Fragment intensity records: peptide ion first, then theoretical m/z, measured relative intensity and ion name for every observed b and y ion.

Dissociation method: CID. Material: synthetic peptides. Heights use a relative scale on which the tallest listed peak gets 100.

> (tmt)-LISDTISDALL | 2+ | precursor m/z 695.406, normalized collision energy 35
456.338 | 29 b2
518.282 | 14 y5
631.366 | 29 y6
658.397 | 71 b4
732.414 | 29 y7
872.529 | 43 b6
1145.625 | 100 b9

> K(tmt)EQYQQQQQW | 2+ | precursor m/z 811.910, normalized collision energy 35
333.156 | 4 y2
461.214 | 3 y3
487.308 | 8 b2
517.777 | 2 b6^2
581.806 | 4 b7^2
589.273 | 3 y4
615.366 | 11 b3
645.836 | 12 b8^2
709.865 | 100 b9^2
717.331 | 8 y5
778.430 | 14 b4
845.390 | 5 y6
906.488 | 21 b5
1008.453 | 5 y7
1034.547 | 21 b6
1136.512 | 4 y8
1162.605 | 25 b7
1290.664 | 21 b8

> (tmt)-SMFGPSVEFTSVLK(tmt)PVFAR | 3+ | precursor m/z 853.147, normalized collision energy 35
246.156 | 1 y2
317.202 | 11 b1
393.224 | 4 y3
448.243 | 22 b2
473.805 | 8 y6^2
492.293 | 2 y4
530.347 | 10 y7^2
579.882 | 9 y8^2
589.346 | 74 y5
595.311 | 34 b3
623.398 | 16 y9^2
652.333 | 48 b4
673.922 | 17 y10^2
747.456 | 50 y11^2
749.385 | 2 b5
811.977 | 20 y12^2
836.417 | 28 b6
861.511 | 3 y13^2
905.027 | 4 y14^2
935.486 | 27 b7
946.604 | 36 y6
953.554 | 40 y15^2
982.064 | 51 y16^2
985.047 | 100 b14^2
1033.573 | 4 b15^2
1055.599 | 27 y17^2
1059.688 | 43 y7
1064.528 | 44 b8
1083.108 | 8 b16^2
1121.119 | 18 y18^2
1156.642 | 14 b17^2
1158.756 | 13 y8
1192.160 | 22 b18^2
1211.597 | 8 b9
1245.788 | 20 y9
1312.645 | 4 b10
1346.836 | 15 y10
1399.677 | 3 b11
1493.904 | 10 y11
1498.745 | 3 b12
1611.829 | 5 b13
1622.947 | 7 y12
1722.015 | 1 y13
1809.047 | 2 y14

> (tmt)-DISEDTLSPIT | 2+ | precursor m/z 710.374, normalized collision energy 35
330.202 | 35 y3
345.197 | 9 b1
417.234 | 22 y4
458.281 | 5 b2
530.318 | 3 y5
545.313 | 9 b3
631.366 | 3 y6
674.356 | 4 b4
746.393 | 2 y7
789.383 | 3 b5
875.436 | 2 y8
890.430 | 5 b6
962.468 | 1 y9
1003.515 | 59 b7
1090.547 | 100 b8